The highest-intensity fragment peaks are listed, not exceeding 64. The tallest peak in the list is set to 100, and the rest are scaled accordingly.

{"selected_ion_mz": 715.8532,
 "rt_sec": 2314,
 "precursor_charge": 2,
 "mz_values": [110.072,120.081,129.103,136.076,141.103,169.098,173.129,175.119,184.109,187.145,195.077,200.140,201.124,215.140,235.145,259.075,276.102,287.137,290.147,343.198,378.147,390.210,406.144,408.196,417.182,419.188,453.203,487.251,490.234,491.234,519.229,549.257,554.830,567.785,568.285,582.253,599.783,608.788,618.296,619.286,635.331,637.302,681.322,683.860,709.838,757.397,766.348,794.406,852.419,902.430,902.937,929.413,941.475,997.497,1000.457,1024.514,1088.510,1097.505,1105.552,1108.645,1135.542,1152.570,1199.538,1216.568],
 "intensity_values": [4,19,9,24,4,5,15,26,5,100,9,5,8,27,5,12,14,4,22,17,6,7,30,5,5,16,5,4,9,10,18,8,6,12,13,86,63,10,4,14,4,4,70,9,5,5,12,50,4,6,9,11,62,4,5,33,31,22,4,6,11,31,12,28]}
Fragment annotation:
120.081 imm F
136.076 imm Y
175.119 y1
187.145 a2
215.140 b2
276.102 QM(ox) internal
290.147 y2
343.198 b3
408.196 M(ox)FL internal
419.188 y3
490.234 b4
582.253 y4
599.783 y9-18^2
608.788 y9^2
619.286 b5-18
637.302 b5
681.322 y5
683.860 precursor-64^2
794.406 y6
941.475 y7
1024.514 y8-64
1088.510 y8
1152.570 y9-64
1199.538 y9-17
1216.568 y9
Sequences that fit:
* TIQM(ox)FLVYEDR (0.99)
Mods: oxidation on M4 | Formula: C64H99N15O20S | Calculated mass: 1429.6912 Da | Precursor mass error: +0.5 ppm | Bonds covered: 9 of 10 | Protein match: Transforming growth factor-beta receptor-associated protein 1 (TGFBRAP1, Q8WUH2) | Residues: 147-157 | Neutral mass: 1429.692 Da | Stretches of unproven order: T1-I2

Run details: Source species: Homo sapiens. Digestion protease: trypsin. MS2 fragmentation method: HCD.